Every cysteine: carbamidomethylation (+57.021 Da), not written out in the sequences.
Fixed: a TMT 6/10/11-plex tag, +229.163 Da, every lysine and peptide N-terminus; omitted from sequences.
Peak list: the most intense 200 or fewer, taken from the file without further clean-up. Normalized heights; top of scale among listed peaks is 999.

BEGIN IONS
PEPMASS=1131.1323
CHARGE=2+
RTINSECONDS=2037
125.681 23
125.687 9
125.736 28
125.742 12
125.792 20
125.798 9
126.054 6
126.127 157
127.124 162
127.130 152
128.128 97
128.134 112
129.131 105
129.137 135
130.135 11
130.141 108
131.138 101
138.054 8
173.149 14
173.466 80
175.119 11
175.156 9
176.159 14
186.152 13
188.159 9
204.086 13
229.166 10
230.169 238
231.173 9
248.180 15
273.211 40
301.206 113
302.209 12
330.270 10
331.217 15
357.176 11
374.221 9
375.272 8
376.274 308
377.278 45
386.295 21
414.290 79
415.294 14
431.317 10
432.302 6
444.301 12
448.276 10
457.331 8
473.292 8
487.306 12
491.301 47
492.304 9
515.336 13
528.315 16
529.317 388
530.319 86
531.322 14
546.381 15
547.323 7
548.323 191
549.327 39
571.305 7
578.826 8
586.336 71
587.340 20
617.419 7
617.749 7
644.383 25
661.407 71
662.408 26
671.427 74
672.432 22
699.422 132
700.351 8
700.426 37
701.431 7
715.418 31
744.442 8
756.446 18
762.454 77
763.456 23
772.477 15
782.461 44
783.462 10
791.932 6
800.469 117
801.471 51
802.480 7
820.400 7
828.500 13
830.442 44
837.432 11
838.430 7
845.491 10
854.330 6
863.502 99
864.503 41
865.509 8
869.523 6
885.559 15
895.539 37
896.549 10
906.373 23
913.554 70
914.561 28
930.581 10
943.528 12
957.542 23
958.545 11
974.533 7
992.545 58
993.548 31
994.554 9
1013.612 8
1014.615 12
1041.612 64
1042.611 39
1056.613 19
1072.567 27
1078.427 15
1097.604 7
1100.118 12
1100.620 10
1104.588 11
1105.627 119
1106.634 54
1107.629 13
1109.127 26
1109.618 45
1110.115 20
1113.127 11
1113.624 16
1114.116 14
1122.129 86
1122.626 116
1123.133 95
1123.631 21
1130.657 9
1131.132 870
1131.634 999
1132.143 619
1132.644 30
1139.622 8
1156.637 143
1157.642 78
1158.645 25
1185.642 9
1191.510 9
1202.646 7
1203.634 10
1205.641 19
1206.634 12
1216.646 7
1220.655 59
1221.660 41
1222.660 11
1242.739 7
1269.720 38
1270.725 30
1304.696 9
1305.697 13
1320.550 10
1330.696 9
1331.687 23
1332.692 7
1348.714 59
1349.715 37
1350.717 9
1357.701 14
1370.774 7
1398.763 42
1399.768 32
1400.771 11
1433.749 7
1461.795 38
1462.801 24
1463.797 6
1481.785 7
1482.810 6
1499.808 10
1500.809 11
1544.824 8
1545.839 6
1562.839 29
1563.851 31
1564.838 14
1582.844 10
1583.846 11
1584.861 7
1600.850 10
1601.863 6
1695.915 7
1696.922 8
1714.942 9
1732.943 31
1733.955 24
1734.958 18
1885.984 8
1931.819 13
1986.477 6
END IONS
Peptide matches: {"ALDGLTLQDLETTIGDK": "99%"}
Modifications: only the fixed ones; Formula: C93[13C]8H171N21[15N]2O34; Monoisotopic mass: 2260.2568 Da; Share of listed intensity explained: 88%; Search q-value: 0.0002; From protein: Phenylalanine--tRNA ligase alpha subunit (CTHT_0027130, G0S6W7); Location: 89-105; Taxon: Chaetomium thermophilum; Order not fixed by the main ion series: none
Interpreted peaks:
- parent(2+)+i, 1131.634
- parent(2+), 1131.132
- parent(2+)+2i, 1132.143
- b3, 529.317
- y1, 376.274
- cleaved tag, 230.169
- y3, 548.323
- reporter ion, 127.124
- reporter ion, 126.127
- reporter ion, 127.130
- b9, 1156.637
- reporter ion, 129.137
- b5, 699.422
- y8, 1105.627
- b6, 800.469
- parent-H2O(2+)+i, 1122.626
- b1, 301.206
- reporter ion, 128.134
- reporter ion, 130.141
- reporter ion, 129.131
- reporter ion, 131.138
- y6, 863.502
- reporter ion, 128.128
- parent-H2O(2+)+2i, 1123.133
- parent-H2O(2+), 1122.129
- b3+i, 530.319
- b2, 414.290
- b9+i, 1157.642
- y5, 762.454
- a5, 671.427
- y4, 661.407
- b4, 586.336
- b7, 913.554
- b8, 1041.612
- y10, 1348.714
- y9, 1220.655
- y7, 992.545
- y8+i, 1106.634
- b6+i, 801.471
- y2, 491.301
- y1+i, 377.278
- b6-H2O, 782.461
- b11, 1398.763
- y9+i, 1221.660
- y6+i, 864.503
- a1, 273.211
- b8+i, 1042.611
- y3+i, 549.327
- y11, 1461.795
- b10, 1269.720
- y10+i, 1349.715
- b5+i, 700.426
- b7-H2O, 895.539
- b11+i, 1399.768
- y12+i, 1563.851
- y7+i, 993.548
- y14, 1732.943
- b10+i, 1270.725
- parent(2+)+3i, 1132.644
- y12, 1562.839
- b7+i, 914.561
- y4+i, 662.408
- y4-NH3, 644.383
- b9+2i, 1158.645
- y11+i, 1462.801
- y14+i, 1733.955
- y10-NH3, 1331.687
- y5+i, 763.456
- a5+i, 672.432
- a2, 386.295
- parent-H2O(2+)+3i, 1123.631
- b4+i, 587.340
- y14+2i, 1734.958
- a7, 885.559
- a6, 772.477
- b3+2i, 531.322
- b2+i, 415.294
- y8+2i, 1107.629
- b1+i, 302.209
- y9+2i, 1222.660
- b11+2i, 1400.771
- b12+i, 1500.809
- internal LQD, 357.176
- b13-H2O+i, 1583.846
- reporter ion, 130.135
- b13-H2O, 1582.844
- b6-H2O+i, 783.462
- b7-H2O+i, 896.549
- y6-H2O, 845.491
- y9-NH3, 1203.634
- b12, 1499.808
- b13, 1600.850
- y14-H2O, 1714.942
- y10+2i, 1350.717
- cleaved tag+i, 231.173
- y2+i, 492.304
- y7+2i, 994.554
- y10-H2O, 1330.696
- y12-H2O, 1544.824
- y2-H2O, 473.292
- b16, 1885.984
- a8, 1013.612
- y6+2i, 865.509
- y5-H2O, 744.442
- a11, 1370.774
- y7-H2O, 974.533
- y9-H2O, 1202.646
- b5+2i, 701.431
- b13-H2O+2i, 1584.861
- b6+2i, 802.480
- y10-NH3+i, 1332.692
- y11+2i, 1463.797
- b13+i, 1601.863
- y12-H2O+i, 1545.839

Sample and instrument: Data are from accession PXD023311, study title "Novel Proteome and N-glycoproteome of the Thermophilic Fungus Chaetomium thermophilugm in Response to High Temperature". Material from Thermochaetoides thermophila was analysed. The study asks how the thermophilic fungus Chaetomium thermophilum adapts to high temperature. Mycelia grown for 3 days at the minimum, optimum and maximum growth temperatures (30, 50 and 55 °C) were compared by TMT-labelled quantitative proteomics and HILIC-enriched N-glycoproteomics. The proteins were cleaved with trypsin. Instrument used: Q Exactive Plus. Fragmentation used: HCD.